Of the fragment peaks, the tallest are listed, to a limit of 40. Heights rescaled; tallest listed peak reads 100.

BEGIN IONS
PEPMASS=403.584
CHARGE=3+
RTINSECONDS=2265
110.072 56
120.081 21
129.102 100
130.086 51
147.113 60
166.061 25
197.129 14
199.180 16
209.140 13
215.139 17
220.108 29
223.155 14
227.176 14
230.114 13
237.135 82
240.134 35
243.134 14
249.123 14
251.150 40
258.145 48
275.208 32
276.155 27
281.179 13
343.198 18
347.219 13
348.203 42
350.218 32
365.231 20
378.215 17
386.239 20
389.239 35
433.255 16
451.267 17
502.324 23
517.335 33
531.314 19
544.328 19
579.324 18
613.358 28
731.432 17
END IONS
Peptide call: no confident match
Observed mass: 1207.730 Da

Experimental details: The sample originates from Homo sapiens. Fragmentation mode: HCD.